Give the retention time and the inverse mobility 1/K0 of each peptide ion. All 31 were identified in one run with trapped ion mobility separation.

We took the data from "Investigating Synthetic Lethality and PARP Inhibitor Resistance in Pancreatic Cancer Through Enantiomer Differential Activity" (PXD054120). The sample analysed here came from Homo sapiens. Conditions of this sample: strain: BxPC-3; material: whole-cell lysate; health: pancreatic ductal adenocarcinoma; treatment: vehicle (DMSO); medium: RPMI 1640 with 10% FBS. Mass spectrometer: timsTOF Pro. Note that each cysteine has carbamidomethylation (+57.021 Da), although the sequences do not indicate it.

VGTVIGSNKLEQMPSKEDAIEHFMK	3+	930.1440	34.5	1.053
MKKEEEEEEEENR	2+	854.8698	7.5	1.042
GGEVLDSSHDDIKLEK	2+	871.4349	23.5	1.123
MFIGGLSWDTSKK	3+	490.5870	37.1	0.824
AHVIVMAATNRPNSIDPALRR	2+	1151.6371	25.5	1.299
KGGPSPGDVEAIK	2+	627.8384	19.3	0.899
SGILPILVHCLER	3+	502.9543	45.0	0.850
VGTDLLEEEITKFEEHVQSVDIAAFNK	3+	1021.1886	57.6	1.068
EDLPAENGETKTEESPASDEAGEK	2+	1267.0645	20.7	1.225
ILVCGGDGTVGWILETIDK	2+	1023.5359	57.5	1.185
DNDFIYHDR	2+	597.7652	22.5	0.874
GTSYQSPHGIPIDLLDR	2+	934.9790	38.4	1.142
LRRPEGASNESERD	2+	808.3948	7.7	1.009
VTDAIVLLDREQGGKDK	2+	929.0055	27.5	1.176
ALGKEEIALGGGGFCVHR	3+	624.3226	29.7	0.934
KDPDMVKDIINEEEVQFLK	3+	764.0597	45.9	0.922
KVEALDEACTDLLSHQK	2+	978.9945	29.4	1.161
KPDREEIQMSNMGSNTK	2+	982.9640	17.5	1.118
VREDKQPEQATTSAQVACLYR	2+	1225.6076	23.6	1.235
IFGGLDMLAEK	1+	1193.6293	43.1	1.262
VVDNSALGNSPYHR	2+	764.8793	20.0	1.043
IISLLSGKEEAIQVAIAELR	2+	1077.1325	51.8	1.273
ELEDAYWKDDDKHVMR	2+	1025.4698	24.6	1.157
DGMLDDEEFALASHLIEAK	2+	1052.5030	52.2	1.300
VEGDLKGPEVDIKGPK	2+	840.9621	24.0	1.084
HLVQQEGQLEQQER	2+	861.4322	18.0	1.069
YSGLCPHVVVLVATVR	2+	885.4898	39.0	1.123
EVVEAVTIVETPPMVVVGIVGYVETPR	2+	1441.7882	59.0	1.383
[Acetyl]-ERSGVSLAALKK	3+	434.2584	23.2	0.760
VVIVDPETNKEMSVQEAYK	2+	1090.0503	31.6	1.220
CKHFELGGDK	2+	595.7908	13.1	0.895